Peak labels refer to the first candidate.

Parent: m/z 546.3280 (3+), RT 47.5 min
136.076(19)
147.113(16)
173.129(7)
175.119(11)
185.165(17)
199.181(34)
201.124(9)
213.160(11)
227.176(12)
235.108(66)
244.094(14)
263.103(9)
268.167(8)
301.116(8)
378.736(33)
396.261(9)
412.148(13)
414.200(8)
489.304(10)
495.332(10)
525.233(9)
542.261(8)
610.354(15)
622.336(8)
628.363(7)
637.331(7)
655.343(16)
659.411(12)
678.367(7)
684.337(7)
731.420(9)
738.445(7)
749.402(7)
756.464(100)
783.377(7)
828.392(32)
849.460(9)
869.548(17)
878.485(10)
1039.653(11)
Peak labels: y1 +K (147.11), y4 +KVD (489.30), y6 +GI (659.41), y7 +P (756.46), y7^2 (378.74), y8 +I (869.55), y10 +GI (1039.65), b2 +IL (227.18), b6 (655.34), b6-H2O (637.33), a2 (199.18), internal-QD (244.09), internal-IPG (268.17), internal-DQG (301.12), internal-PGIK (396.26), internal-DQGI (414.20), internal-PGIKV (495.33), internal-PGIKVD (610.35)
Top candidate: ILQDQGIIPGIKVDK
Match probability: 80%
Lower-ranked matches: LLQDQGIIPGIKVDK (15%)
The sequence fits with Ile and with Leu.
Observed mass: 1635.962 Da

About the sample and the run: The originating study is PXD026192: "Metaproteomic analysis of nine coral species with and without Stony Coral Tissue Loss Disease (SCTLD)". Conditions of this sample: organism: Pseudodiploria clivosa; material: coral nubbin (tissue with skeleton). The peptides result from digestion with trypsin. The measurements were made on Orbitrap Fusion Lumos.